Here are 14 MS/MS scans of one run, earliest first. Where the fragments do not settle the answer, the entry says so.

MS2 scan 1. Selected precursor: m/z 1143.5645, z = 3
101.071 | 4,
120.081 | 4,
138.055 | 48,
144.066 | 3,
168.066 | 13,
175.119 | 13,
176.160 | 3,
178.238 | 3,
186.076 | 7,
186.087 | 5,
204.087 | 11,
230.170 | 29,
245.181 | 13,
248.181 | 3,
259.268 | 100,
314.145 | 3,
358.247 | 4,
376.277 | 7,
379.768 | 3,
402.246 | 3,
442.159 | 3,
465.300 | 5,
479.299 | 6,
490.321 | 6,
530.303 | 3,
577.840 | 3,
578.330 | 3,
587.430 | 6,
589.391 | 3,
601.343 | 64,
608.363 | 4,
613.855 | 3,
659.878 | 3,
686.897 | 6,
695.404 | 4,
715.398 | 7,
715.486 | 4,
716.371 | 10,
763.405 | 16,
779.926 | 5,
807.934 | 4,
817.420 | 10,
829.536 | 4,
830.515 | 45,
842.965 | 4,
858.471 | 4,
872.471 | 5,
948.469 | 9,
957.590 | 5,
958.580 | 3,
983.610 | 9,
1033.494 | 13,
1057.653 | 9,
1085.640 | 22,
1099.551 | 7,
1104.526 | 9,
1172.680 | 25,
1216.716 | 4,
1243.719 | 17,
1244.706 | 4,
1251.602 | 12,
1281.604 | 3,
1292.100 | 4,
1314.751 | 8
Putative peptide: [TMT6plex]-K[TMT6plex]QNQQSAGQ[Deamidated]QGQ[Deamidated]FGTEFASETDAQQVR
Conf.: 0.70
Other candidates: [TMT6plex]-K[TMT6plex]QNQQSAGQ[Deamidated]Q[Deamidated]GQFGTEFASETDAQQVR (0.20); [TMT6plex]-K[TMT6plex]QNQQSAGQQ[Deamidated]GQ[Deamidated]FGTEFASETDAQQVR (0.05)
The doubt is over which residue is modified.
What each peak is for the leading candidate: imm. Q (101.071), imm. F (120.081), y_1+ (175.119), tag ion (230.170), b_2++ (358.247), y_3+ (402.246), b_4++ (479.299), y_4+ (530.303), b_6-H2O++ (577.840), b_6-NH3++ (578.330), b_1+ (587.430), y_5+ (601.343), b_7-NH3++ (613.855), b_9++ (715.398), b_2+ (715.486), y_6+ (716.371), b_11++ (807.934), y_7+ (817.420), b_3+ (829.536), b_4+ (957.590), y_9+ (1033.494), a_5+ (1057.653), b_5+ (1085.640), y_10+ (1104.526), b_6+ (1172.680), b_7+ (1243.719), y_11+ (1251.602)

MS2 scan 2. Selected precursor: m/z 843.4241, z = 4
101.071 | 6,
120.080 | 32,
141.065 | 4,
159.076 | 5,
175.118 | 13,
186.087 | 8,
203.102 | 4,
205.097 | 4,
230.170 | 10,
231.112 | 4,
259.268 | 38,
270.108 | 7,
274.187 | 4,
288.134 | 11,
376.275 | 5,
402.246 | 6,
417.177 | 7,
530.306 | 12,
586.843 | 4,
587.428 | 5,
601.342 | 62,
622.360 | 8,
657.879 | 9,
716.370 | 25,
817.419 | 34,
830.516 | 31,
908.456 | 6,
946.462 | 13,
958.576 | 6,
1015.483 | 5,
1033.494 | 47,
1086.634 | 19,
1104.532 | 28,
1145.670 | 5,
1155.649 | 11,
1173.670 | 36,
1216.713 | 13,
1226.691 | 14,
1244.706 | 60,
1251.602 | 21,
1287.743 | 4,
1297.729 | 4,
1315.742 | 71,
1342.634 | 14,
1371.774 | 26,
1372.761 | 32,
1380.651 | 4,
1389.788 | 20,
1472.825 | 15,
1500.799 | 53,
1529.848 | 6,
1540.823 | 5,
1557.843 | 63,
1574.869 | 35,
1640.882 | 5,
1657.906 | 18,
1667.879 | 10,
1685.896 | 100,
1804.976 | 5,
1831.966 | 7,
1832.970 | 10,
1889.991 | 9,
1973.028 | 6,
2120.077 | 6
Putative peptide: [TMT6plex]-K[TMT6plex]QN[Deamidated]QQSAAGQGQFGTEFASETN[Deamidated]AQQVR
Conf.: 0.85
Other candidates: [TMT6plex]-K[TMT6plex]Q[Deamidated]NQQSAAGQGQFGTEFASETN[Deamidated]AQQVR (0.15)
The doubt is over which residue is modified.
Calculated monoisotopic mass: 3369.6591 Da; Residues the ladder does not order: Q2-N3, Q10-G11
What each peak is for the leading candidate: imm. Q (101.071), imm. F (120.080), int SA-H2O (141.065), int SA (159.076), y_1+ (175.118), int GQ (186.087), int FG (205.097), tag ion (230.170), y_2+ (274.187), y_3+ (402.246), y_4+ (530.306), b_1+ (587.428), y_5+ (601.342), y_6+ (716.370), y_7+ (817.419), b_3+ (830.516), y_8+ (946.462), b_4+ (958.576), y_9-H2O+ (1015.483), y_9+ (1033.494), b_5+ (1086.634), y_10+ (1104.532), a_6+ (1145.670), b_6-H2O+ (1155.649), b_6+ (1173.670), a_7+ (1216.713), b_7-H2O+ (1226.691), b_7+ (1244.706), y_11+ (1251.602), a_8+ (1287.743), b_8-H2O+ (1297.729), b_8+ (1315.742), b_9+ (1372.761), y_12+ (1380.651), a_11+ (1529.848), b_11-NH3+ (1540.823), b_11+ (1557.843), a_12+ (1657.906), b_12-H2O+ (1667.879), b_12+ (1685.896), a_13+ (1804.976), b_13+ (1832.970), b_14+ (1889.991), b_15-H2O+ (1973.028), b_16+ (2120.077)

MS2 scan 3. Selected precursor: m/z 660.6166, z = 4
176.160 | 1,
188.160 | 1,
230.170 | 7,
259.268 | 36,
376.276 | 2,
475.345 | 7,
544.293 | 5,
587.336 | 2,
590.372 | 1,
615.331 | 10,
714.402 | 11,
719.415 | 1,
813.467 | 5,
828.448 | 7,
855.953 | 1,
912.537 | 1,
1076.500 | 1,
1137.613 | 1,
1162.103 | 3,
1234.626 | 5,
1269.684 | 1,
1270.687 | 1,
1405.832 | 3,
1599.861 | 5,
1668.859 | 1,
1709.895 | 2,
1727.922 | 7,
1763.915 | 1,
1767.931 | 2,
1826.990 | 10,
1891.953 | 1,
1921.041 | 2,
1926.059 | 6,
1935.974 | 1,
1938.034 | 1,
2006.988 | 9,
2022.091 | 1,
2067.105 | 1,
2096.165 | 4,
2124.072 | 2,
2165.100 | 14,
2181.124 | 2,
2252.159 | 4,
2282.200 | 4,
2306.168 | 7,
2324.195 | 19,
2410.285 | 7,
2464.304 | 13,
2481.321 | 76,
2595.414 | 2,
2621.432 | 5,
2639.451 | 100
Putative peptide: unidentified

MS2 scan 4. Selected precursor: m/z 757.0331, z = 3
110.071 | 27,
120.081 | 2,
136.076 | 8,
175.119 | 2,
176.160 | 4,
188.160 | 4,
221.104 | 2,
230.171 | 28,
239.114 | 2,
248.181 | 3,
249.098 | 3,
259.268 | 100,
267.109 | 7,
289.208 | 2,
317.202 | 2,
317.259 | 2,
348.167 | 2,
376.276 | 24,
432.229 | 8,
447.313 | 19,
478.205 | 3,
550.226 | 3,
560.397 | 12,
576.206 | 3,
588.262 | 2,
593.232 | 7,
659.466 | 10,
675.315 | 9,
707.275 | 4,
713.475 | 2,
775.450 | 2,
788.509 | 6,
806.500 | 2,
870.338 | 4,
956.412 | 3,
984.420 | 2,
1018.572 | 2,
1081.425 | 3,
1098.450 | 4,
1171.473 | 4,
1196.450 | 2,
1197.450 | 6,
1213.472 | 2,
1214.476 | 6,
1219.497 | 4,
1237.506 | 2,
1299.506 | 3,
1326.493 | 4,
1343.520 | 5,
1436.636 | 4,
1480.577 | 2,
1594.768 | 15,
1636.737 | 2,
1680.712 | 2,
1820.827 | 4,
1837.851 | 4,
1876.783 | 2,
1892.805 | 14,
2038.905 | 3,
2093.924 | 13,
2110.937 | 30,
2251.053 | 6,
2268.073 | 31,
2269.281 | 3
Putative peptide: none found

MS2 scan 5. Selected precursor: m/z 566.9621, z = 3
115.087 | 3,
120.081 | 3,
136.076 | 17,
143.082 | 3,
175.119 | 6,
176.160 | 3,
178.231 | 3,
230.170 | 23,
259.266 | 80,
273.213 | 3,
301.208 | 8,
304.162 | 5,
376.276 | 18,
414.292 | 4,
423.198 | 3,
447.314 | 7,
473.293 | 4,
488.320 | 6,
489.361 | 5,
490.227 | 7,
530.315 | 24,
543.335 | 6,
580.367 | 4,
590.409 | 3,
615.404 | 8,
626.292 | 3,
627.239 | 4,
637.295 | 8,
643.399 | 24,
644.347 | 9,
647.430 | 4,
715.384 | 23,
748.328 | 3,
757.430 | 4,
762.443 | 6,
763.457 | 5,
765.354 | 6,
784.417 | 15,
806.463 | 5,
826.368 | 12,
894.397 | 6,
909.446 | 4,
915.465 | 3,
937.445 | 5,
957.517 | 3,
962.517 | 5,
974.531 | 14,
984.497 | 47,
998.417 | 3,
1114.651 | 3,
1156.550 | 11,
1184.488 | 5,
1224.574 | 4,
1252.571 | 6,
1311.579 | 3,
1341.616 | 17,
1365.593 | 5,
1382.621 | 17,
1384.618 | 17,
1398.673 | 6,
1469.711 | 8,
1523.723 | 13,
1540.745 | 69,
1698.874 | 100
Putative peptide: [TMT6plex]-ALEGDAEWEAK[TMT6plex] + a sodium ion in place of a proton (+21.982 Da) (site open)
Conf.: 0.90
What each peak is: tag ion (230.170), a_1+ (273.213), b_1+ (301.208), y_1+ (376.276), b_2+ (414.292), y_2+ (447.314), b_3+ (543.335), b_5+ (715.384), y_4+ (762.443), a_7+ (909.446), b_7+ (937.445), y_6+ (984.497), y_8+ (1156.550), a_9+ (1224.574), b_9+ (1252.571), y_10+ (1398.673), parent+ (1698.874)

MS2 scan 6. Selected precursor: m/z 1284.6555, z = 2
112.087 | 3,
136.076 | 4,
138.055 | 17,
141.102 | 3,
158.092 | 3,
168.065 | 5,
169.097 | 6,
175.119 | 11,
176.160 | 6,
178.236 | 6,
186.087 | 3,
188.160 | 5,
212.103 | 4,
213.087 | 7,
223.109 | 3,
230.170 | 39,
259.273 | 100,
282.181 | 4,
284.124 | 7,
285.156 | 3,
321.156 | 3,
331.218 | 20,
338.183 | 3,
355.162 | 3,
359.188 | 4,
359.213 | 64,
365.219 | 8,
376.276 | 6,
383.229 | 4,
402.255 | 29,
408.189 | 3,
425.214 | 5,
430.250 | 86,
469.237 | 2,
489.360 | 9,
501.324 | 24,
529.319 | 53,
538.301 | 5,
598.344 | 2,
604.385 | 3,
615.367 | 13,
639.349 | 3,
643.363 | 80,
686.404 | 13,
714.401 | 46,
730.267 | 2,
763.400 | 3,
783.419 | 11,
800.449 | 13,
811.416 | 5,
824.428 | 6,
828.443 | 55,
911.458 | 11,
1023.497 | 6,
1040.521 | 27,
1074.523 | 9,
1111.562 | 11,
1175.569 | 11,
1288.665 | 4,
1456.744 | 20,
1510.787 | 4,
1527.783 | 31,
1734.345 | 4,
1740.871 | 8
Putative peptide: [TMT6plex]-EAVNANPDAPALTYSGQTLSYR isolated at M+1
Conf.: 0.99
Calculated monoisotopic mass: 2566.2866 Da; Residues the ladder does not order: P7-D8, P10-A11, G16-Q17
What each peak is: imm. R-NH3 (112.087), imm. Y (136.076), int AP-CO (141.102), y_1-NH3+ (158.092), int AP (169.097), y_1+ (175.119), int NA (186.087), int NP (212.103), int PD (213.087), tag ion (230.170), int PAL (282.181), int PDA (284.124), int AVN (285.156), y_2-NH3+ (321.156), a_1+ (331.218), y_2+ (338.183), int DAPA (355.162), b_1+ (359.213), int PALT (383.229), a_2+ (402.255), y_3-NH3+ (408.189), y_3+ (425.214), b_2+ (430.250), a_3+ (501.324), b_3+ (529.319), y_4+ (538.301), a_4+ (615.367), y_5+ (639.349), b_4+ (643.363), a_5+ (686.404), b_5+ (714.401), a_6+ (800.449), b_6-NH3+ (811.416), y_7+ (824.428), b_6+ (828.443), y_8+ (911.458), b_8-NH3+ (1023.497), b_8+ (1040.521), y_9+ (1074.523), b_9+ (1111.562), y_10+ (1175.569), y_11+ (1288.665), y_13+ (1456.744), y_14+ (1527.783)

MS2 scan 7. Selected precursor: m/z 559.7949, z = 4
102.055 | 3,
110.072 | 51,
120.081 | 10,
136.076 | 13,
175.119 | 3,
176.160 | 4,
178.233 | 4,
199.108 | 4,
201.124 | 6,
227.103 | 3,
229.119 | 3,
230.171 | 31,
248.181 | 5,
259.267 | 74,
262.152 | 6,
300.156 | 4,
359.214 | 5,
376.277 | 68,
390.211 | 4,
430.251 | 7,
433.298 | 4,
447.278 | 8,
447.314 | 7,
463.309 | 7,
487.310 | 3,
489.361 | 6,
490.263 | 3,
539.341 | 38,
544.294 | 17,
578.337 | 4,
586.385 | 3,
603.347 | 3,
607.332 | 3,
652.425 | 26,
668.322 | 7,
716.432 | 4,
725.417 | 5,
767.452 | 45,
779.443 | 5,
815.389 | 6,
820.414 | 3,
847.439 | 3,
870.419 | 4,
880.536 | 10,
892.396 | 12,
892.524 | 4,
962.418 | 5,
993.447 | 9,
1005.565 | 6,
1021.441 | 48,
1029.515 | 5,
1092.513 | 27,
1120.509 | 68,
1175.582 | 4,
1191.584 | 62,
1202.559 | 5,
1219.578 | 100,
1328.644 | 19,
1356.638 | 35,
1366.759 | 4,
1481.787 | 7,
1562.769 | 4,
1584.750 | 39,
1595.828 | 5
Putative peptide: [TMT6plex]-EANPNDEVVHIDLYK[TMT6plex], carrying a sodium ion in place of a proton (+21.982 Da) at an undetermined site
Conf.: 0.90
What each peak is: imm. E (102.055), imm. H (110.072), imm. Y (136.076), int ID-CO (201.124), int ID (229.119), tag ion (230.171), b_1+ (359.214), y_1+ (376.277), b_2+ (430.251), y_2+ (539.341), b_3+ (544.294), y_3+ (652.425), y_4+ (767.452), b_6+ (870.419), y_5+ (880.536), a_7+ (993.447), b_7+ (1021.441), a_8+ (1092.513), b_8+ (1120.509), a_9+ (1191.584), b_9-NH3+ (1202.559), b_9+ (1219.578), a_10+ (1328.644), b_10+ (1356.638), y_9+ (1366.759), y_10+ (1481.787), b_12+ (1584.750), y_11+ (1595.828)

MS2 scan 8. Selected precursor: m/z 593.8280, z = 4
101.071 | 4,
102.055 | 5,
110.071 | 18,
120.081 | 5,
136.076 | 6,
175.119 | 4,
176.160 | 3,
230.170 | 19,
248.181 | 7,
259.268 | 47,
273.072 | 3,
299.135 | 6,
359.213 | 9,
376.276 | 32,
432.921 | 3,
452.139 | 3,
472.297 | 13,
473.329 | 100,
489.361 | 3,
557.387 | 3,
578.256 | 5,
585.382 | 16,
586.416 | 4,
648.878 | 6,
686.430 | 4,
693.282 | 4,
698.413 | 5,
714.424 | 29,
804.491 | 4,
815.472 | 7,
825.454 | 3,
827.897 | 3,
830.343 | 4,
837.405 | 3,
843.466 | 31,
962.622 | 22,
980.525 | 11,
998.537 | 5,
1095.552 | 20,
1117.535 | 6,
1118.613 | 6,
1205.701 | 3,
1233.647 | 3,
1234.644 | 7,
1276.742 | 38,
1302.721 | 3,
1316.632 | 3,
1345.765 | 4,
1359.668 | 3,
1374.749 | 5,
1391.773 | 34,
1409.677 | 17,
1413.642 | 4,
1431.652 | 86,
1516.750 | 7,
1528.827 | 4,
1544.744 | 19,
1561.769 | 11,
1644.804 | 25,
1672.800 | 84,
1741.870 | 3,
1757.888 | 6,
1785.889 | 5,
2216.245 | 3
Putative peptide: [TMT6plex]-ELLEEHNAQDIQIIPK[TMT6plex] and an aluminium ion in place of three protons (+23.958 Da), position not fixed by the fragments
Conf.: 0.90
What each peak is: imm. Q (101.071), imm. E (102.055), imm. H (110.071), tag ion (230.170), b_1+ (359.213), y_1+ (376.276), b_2+ (472.297), y_2+ (473.329), a_3+ (557.387), b_3+ (585.382), y_3+ (586.416), a_4+ (686.430), b_4+ (714.424), a_5+ (815.472), b_5-H2O+ (825.454), b_12++ (837.405), b_5+ (843.466), b_6+ (980.525), y_15-H2O++ (998.537), y_10-H2O+ (1374.749)

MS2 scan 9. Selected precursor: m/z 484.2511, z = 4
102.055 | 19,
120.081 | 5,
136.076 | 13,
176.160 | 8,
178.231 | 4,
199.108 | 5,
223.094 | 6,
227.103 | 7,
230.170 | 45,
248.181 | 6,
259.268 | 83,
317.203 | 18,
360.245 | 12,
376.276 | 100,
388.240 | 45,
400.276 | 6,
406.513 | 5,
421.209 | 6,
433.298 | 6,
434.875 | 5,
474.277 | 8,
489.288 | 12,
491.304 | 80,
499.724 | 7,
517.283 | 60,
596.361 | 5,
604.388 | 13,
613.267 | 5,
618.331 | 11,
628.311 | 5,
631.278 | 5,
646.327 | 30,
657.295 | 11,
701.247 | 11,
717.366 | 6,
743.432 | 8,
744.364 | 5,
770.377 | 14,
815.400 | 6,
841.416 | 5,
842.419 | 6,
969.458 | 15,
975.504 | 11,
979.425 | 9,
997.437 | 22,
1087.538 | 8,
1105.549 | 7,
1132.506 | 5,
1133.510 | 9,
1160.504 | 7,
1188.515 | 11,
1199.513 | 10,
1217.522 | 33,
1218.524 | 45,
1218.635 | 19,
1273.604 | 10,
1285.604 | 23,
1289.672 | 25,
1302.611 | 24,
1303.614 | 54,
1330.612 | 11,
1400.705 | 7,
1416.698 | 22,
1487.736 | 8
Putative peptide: [TMT6plex]-SAEEALEYGLIDK[TMT6plex], carrying a calcium ion in place of two protons (+37.947 Da) at an undetermined site
Conf.: 0.90
What each peak is: imm. E (102.055), imm. Y (136.076), tag ion (230.170), b_1+ (317.203), a_2+ (360.245), y_1+ (376.276), b_2+ (388.240), y_2-NH3+ (474.277), a_3+ (489.288), y_2+ (491.304), b_3+ (517.283), y_3+ (604.388), a_4+ (618.331), b_4-H2O+ (628.311), b_4+ (646.327), b_5+ (717.366), b_7-H2O+ (979.425), b_7+ (997.437), a_8+ (1132.506), b_8+ (1160.504), b_9-H2O+ (1199.513), b_9+ (1217.522), b_9+ isotope (1218.524), a_10+ (1302.611), b_10+ (1330.612)

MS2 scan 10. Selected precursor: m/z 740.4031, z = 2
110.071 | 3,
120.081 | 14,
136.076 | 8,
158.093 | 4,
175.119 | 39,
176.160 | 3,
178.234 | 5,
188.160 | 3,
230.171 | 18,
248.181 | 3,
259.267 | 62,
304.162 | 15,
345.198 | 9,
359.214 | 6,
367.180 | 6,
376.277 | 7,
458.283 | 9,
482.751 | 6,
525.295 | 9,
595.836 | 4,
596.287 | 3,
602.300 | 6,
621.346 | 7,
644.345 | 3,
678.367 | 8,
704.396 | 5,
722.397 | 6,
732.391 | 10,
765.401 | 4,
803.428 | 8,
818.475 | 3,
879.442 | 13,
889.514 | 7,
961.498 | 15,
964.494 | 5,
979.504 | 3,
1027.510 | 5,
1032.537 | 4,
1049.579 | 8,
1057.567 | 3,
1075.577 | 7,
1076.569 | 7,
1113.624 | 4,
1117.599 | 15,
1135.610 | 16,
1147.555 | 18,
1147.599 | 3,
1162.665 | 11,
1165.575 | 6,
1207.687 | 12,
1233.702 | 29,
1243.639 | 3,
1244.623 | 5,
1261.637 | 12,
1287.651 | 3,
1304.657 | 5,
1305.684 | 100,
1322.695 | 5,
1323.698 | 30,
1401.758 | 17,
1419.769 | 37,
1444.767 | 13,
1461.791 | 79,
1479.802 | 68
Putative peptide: no confident match

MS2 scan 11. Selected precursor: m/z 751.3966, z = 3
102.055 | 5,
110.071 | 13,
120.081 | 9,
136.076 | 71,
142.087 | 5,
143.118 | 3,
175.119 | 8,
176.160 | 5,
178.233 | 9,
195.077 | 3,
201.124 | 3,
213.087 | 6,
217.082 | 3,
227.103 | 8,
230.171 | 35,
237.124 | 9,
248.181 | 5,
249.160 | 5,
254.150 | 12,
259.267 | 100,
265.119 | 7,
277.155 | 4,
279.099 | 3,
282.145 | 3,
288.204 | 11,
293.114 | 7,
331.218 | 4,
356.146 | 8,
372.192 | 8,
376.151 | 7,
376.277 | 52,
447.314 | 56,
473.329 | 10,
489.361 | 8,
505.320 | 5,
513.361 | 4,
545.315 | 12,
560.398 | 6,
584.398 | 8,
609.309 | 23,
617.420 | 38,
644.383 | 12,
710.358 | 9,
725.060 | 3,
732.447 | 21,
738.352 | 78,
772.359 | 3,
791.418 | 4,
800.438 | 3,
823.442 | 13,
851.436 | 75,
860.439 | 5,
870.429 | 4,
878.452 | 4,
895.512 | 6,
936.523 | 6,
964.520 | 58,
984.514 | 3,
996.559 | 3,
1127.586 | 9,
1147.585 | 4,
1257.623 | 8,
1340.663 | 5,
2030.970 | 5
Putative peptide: [TMT6plex]-TYDEILYETYN[Deamidated]GIAK[TMT6plex]
Conf.: 0.99
Calculated monoisotopic mass: 2251.1666 Da; Residues the ladder does not order: Y2-D3
What each peak is: imm. E (102.055), imm. Y (136.076), tag ion (230.171), int TY-CO (237.124), int LY-CO (249.160), int TY (265.119), int LY (277.155), int YD (279.099), int YE (293.114), b_1+ (331.218), y_1+ (376.277), y_2+ (447.314), y_3+ (560.398), b_3+ (609.309), y_4+ (617.420), a_4+ (710.358), y_5+ (732.447), b_4+ (738.352), a_5+ (823.442), b_5+ (851.436), y_6+ (895.512), a_6+ (936.523), b_6+ (964.520), y_7+ (996.559), b_7+ (1127.586)

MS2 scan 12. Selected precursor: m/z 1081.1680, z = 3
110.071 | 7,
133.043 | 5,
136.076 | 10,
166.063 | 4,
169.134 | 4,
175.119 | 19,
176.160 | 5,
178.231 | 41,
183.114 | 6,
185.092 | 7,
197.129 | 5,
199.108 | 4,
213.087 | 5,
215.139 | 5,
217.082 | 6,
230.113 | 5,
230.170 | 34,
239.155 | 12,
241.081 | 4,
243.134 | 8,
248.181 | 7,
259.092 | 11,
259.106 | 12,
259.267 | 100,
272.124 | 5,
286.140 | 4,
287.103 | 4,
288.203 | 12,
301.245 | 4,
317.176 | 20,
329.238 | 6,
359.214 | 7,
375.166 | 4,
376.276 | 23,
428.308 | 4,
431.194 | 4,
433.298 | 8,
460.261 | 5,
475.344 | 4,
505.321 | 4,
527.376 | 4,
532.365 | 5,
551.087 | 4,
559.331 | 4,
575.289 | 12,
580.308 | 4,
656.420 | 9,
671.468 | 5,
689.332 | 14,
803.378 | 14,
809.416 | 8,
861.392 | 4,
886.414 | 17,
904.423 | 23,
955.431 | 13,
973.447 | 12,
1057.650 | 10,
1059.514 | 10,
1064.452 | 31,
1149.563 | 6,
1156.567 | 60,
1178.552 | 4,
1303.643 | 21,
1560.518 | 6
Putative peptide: [TMT6plex]-ETN[Deamidated]NNTC[Carbamidomethyl]IEEVWSEFPSYTQYEIR isolated at M+2
Conf.: 0.85
Calculated monoisotopic mass: 3238.4604 Da; Residues the ladder does not order: I8-E14, S17-Y18, T19-Q20, Y21-E22
What each peak is: imm. C(cam) (133.043), imm. Y (136.076), y_1+ (175.119), tag ion (230.170), y_2+ (288.203), b_1+ (359.214), b_2+ (460.261), b_3+ (575.289), y_4+ (580.308), b_4+ (689.332), b_5+ (803.378), y_6+ (809.416), b_6-H2O+ (886.414), b_6+ (904.423), y_8+ (1059.514), b_7+ (1064.452), y_9+ (1156.567), y_10+ (1303.643)

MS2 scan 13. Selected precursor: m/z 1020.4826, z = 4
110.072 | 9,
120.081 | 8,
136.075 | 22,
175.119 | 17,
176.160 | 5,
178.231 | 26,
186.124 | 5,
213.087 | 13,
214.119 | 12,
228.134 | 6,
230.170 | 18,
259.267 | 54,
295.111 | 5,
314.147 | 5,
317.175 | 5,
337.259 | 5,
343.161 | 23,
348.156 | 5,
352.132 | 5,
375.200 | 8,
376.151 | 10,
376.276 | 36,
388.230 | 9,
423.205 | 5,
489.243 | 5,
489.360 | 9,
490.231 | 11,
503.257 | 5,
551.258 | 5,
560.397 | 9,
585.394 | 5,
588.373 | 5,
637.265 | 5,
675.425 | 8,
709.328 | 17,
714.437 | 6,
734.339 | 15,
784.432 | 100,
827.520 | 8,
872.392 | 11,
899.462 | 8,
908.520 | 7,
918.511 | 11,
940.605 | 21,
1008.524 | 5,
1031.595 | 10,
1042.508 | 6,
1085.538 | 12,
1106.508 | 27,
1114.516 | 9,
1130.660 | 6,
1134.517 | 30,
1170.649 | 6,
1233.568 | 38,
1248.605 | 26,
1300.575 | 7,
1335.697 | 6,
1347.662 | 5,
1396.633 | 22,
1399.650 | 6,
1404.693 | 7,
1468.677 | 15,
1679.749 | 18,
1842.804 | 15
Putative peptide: HGDQIHEM[Oxidation]GIVYAPDYVINAGGVINVADELYGYNAER
Conf.: 0.90
Calculated monoisotopic mass: 4077.9167 Da; Residues the ladder does not order: H1-I5, H6-V11, P14-D15, V17-N25, A27-D28, E29-L30, G32-Y33, A35-E36
What each peak is: imm. H (110.072), imm. Y (136.075), y_1+ (175.119), int GGV (214.119), y_3+ (375.200), int PDY (376.151), y_4+ (489.243), b_5+ (551.258), y_6+ (709.328), b_13++ (734.339), y_7+ (872.392), y_9+ (1114.516), b_11+ (1233.568), y_11+ (1300.575), b_12+ (1396.633), y_12+ (1399.650), b_15+ (1679.749), b_16+ (1842.804)

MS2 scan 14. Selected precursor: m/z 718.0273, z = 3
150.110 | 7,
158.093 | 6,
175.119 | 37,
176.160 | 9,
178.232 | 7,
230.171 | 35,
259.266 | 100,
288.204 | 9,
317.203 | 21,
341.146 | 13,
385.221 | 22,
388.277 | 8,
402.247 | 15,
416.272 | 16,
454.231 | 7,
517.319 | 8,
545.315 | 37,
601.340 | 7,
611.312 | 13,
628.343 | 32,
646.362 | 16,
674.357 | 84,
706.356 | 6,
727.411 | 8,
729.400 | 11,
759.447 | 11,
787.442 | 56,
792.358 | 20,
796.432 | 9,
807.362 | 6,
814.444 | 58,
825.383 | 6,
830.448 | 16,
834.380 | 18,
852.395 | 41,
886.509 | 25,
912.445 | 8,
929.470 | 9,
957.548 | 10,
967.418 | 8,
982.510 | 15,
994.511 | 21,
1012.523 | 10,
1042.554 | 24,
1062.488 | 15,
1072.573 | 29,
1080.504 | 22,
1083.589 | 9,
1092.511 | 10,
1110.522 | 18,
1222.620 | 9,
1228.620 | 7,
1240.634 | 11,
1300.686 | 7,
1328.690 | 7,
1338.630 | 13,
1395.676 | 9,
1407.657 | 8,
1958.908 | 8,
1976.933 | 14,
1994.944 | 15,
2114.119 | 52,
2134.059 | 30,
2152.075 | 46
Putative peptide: no confident match

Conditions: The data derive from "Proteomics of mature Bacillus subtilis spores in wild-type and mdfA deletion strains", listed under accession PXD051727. The material is from Bacillus subtilis PY79. Recorded for this sample: strain: PY79; material: mature spores; extract: high pH reversed-phase peptide fraction; fraction: 2. The digest was prepared with trypsin. Measurements were performed with Orbitrap Fusion as the instrument.